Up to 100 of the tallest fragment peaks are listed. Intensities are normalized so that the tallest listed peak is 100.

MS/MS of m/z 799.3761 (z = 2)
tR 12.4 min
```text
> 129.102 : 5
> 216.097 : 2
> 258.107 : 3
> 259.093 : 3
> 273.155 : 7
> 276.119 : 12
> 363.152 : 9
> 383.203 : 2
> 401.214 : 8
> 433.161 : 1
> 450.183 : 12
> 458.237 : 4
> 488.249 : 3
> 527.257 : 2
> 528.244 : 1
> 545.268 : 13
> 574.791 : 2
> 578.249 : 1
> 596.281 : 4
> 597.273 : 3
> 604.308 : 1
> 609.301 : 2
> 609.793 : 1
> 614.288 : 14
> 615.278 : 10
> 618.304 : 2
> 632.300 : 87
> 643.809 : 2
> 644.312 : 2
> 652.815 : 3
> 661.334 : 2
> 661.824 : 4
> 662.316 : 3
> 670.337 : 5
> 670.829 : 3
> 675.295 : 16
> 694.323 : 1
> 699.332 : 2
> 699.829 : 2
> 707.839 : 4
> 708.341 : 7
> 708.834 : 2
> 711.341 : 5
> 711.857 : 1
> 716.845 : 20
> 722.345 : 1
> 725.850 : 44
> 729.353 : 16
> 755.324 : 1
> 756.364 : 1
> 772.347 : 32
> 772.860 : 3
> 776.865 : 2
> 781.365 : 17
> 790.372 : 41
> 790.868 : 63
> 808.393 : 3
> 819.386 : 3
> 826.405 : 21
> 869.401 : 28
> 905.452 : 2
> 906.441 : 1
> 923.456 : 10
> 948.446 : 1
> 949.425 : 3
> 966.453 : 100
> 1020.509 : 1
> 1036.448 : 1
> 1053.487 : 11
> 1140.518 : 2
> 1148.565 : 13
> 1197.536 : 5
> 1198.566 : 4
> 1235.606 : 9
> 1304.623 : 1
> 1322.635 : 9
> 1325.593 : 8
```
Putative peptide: SGKQGSSPPPPQSSQE (very strong, 99%)
Share of listed intensity explained: 89%
Cleavages seen: 13 of 15
Order not shown by the fragments: S1-K3
Annotation: 216.10 [internal QS] | 258.11 [y2-H2O+] | 259.09 [y2-NH3+] | 273.16 [b3+] | 276.12 [y2+] | 363.15 [y3+] | 383.20 [b4-H2O+] | 401.21 [b4+] | 433.16 [y4-NH3+] | 450.18 [y4+] | 458.24 [b5+] | 527.26 [b6-H2O+] | 528.24 [b6-NH3+] | 545.27 [b6+] | 574.79 [b12++] | 604.31 [a7+] | 609.30 [b13-H2O++] | 609.79 [b13-NH3++] | 614.29 [b7-H2O+] | 615.28 [b7-NH3+] | 618.30 [b13++] | 632.30 [b7+] | 652.82 [b14-H2O++] | 661.82 [b14++] | 675.30 [y6+] | 711.34 [b8-H2O+] | 716.85 [b15-H2O++] | 725.85 [b15++] | 729.35 [b8+] | 755.32 [y7-NH3+] | 772.35 [y7+] | 790.37 [parent-H2O++] | 790.87 [parent-NH3++] | 808.39 [b9-H2O+] | 826.41 [b9+] | 869.40 [y8+] | 905.45 [b10-H2O+] | 906.44 [b10-NH3+] | 923.46 [b10+] | 948.45 [y9-H2O+] | 949.43 [y9-NH3+] | 966.45 [y9+] | 1020.51 [b11+] | 1053.49 [y10+] | 1140.52 [y11+] | 1148.57 [b12+] | 1197.54 [y12+] | 1235.61 [b13+] | 1304.62 [b14-H2O+] | 1322.64 [b14+] | 1325.59 [y13+]

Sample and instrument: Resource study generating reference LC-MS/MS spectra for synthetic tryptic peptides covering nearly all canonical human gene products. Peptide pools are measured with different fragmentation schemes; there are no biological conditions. The method of fragmentation was HCD. The peptides are synthetic standards.